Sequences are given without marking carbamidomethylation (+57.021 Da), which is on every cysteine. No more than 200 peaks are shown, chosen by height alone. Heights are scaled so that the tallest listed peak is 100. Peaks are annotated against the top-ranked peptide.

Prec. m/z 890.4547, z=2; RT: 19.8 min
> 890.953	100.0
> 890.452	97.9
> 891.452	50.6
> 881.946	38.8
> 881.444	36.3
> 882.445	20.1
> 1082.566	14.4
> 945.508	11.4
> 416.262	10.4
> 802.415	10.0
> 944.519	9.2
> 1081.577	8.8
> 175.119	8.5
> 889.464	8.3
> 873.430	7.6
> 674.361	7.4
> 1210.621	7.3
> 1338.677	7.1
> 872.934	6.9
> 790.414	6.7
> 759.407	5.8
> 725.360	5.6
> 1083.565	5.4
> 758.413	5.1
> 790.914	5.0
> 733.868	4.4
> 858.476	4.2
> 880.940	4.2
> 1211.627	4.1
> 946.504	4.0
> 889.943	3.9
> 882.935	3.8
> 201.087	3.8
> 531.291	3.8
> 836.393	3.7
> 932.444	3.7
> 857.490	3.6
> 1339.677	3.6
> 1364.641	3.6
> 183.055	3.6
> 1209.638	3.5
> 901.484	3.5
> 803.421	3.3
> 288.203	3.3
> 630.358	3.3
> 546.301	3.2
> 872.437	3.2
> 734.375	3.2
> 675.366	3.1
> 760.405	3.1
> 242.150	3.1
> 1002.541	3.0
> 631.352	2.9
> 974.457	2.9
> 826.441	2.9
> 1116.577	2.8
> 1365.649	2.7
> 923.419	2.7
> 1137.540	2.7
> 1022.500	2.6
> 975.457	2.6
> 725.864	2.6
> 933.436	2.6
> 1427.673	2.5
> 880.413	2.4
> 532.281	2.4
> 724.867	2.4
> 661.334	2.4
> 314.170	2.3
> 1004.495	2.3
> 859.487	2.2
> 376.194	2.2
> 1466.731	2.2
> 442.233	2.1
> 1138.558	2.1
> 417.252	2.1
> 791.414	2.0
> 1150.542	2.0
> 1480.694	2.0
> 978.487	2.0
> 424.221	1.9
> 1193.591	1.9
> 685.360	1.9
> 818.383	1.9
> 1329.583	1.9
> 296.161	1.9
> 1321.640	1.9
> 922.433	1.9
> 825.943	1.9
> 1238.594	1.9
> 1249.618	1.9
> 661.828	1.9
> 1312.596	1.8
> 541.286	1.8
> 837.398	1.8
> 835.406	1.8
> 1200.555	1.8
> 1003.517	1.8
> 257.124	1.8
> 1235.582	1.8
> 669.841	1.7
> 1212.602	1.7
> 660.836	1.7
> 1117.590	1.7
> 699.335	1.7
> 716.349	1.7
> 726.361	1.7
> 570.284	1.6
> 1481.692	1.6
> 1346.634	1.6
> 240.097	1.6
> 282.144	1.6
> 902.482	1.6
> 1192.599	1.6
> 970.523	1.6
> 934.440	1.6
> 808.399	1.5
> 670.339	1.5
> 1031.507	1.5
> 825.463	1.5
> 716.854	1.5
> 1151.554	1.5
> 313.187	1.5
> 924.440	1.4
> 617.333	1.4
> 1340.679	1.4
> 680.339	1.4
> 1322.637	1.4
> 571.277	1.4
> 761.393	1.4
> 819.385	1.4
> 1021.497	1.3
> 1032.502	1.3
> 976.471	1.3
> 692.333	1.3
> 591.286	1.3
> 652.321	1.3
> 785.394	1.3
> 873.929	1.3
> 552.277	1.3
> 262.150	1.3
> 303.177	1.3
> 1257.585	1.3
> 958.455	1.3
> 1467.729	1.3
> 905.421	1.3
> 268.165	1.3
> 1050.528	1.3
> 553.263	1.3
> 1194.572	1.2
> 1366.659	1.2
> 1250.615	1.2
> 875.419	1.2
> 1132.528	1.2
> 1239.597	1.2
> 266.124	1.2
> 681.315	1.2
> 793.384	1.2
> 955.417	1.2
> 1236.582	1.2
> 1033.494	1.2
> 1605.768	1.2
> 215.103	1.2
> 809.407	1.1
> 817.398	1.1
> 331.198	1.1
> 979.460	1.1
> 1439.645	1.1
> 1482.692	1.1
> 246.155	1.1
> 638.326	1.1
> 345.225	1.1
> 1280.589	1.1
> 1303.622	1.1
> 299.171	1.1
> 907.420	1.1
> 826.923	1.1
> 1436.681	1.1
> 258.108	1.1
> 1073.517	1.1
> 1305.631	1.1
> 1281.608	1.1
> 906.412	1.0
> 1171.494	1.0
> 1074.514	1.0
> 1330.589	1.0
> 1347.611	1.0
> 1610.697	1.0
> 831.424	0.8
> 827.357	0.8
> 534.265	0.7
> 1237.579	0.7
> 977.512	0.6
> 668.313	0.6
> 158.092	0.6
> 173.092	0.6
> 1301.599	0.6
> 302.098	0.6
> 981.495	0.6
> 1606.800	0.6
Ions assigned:
  175.119 y1 +R
  288.203 y2 +L
  416.262 y3 +Q
  531.291 y4 +D
  630.358 y5 +V
  758.413 y6 +Q
  857.490 y7 +V
  944.519 y8 +S
  1081.577 y9 +H
  541.286 y9^2
  1210.621 y10 +Q[Deamidated]
  1338.677 y11 +Q
  669.841 y11^2
  1466.731 y12 +Q
  733.868 y12^2
  790.414 y13^2 +L
  825.943 y14^2 +A
  201.087 b2 +EA
  314.170 b3 +L
  442.233 b4 +Q
  570.284 b5 +Q
  699.335 b6 +Q[Deamidated]
  836.393 b7 +H
  923.419 b8 +S
  1022.500 b9 +V
  1150.542 b10 +Q
  1249.618 b11 +V
  1364.641 b12 +D
  1605.768 b14 +QL
  158.092 y1-17
  532.281 y9-18^2
  1192.599 y10-18
  1193.591 y10-17
  1321.640 y11-17
  660.836 y11-18^2
  661.334 y11-17^2
  724.867 y12-18^2
  725.360 y12-17^2
  296.161 b3-18
  424.221 b4-18
  552.277 b5-18
  553.263 b5-17
  681.315 b6-18
  818.383 b7-18
  905.421 b8-18
  906.412 b8-17
  1004.495 b9-18
  1132.528 b10-18
  1346.634 b12-18
  1347.611 b12-17
  173.092 a2
  808.399 a7
  881.444 precursor-18^2
  890.452 precursor^2
  215.103 internal VD
  242.150 internal LQ
  257.124 internal QQ
  258.108 internal QQ[Deamidated]
  313.187 internal ALQ
  670.339 y11^2 13C
  725.864 y12-17^2 13C
  726.361 y12-17^2 13C2
  734.375 y12^2 13C
  790.914 y13^2 13C
  791.414 y13^2 13C2
  809.407 a7 13C
  819.385 b7-18 13C
  826.441 y14^2 13C
  837.398 b7 13C
  881.946 precursor-18^2 13C
  882.445 precursor-18^2 13C2
  890.953 precursor^2 13C
  891.452 precursor^2 13C2
  907.420 b8-17 13C
  1151.554 b10 13C
  1211.627 y10 13C
  1250.615 b11 13C
  1322.637 y11-17 13C
  1339.677 y11 13C
  1340.679 y11 13C2
  1365.649 b12 13C
  1366.659 b12 13C2
  1467.729 y12 13C
Best hit: EALQQQ[Deamidated]HSVQVDQLR
Confidence: 95%
Elemental formula: C74H122N24O27
Error: +2.1 ppm
Share of listed intensity explained: 68%
Cleavages seen: 14 of 14
Organism: Homo sapiens
Order taken from the database: none

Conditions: Sample organism: Homo sapiens. Protein amino groups acetylated, ubiquitin removed by USP2 catalytic core, freed lysine amines chemically tagged; ubiquitinated peptides isolated by COFRADIC fractionation; LC-MS/MS on Q Exactive. Digestion of the proteins employed trypsin. The experiment used HCD for fragmentation.